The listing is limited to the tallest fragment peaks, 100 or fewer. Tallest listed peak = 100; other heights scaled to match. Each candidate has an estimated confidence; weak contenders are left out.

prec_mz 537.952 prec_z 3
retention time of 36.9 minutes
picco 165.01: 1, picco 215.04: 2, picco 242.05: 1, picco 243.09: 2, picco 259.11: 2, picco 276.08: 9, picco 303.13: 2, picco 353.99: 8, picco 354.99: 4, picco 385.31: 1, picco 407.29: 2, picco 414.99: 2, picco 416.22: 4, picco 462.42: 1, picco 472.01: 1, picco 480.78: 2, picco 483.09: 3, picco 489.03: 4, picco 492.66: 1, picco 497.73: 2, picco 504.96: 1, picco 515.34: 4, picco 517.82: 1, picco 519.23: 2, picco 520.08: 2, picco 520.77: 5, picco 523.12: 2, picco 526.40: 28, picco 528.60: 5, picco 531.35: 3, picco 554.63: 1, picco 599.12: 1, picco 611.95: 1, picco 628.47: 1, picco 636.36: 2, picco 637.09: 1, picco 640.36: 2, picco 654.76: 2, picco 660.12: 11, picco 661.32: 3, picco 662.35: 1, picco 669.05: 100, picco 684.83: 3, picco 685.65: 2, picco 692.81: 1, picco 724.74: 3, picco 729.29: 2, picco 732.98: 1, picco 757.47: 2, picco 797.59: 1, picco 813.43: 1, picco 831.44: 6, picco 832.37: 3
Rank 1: FQGGNNAGHTLVIGAR (firm)
PTMs: none; Elemental formula: C69H110N24O21; Calculated mass: 1610.8277 Da; Intensity explained: 51%; Backbone bonds with an ion: 5 of 15; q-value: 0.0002; Source protein: Adenylosuccinate synthetase (purA, A0A1E7YJI7); Protein positions: 34-49; Neutral mass: 1610.834 Da
Fragment ions: 303.13 y3 +GAR, 416.22 y4 +I, 515.34 y5 +V, 640.36 y13^2, 669.05 y14^2 +G, 276.08 b2 +FQ, 660.12 y14-H2O^2, 259.11 b2-NH3

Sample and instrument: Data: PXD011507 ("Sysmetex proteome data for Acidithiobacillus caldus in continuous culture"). Taxon: Acidithiobacillus caldus. Reference proteome of the acidophilic sulfur-oxidising bacterium Acidithiobacillus caldus grown axenically in continuous culture, part of a biomining project studying planktonic and biofilm cells of single and mixed acidophile cultures on chalcopyrite. Sample conditions: strain: DSM 8584; genome: GCF_000175575.2; setting: axenic continuous culture, 38 °C; medium: Mackintosh basal salt medium with 5 mM potassium tetrathionate, pH 2.0. Digested with trypsin. Mass spectrometer LTQ Orbitrap Elite, fragmentation CID. The fragment scans are low resolution (about ±0.5 m/z).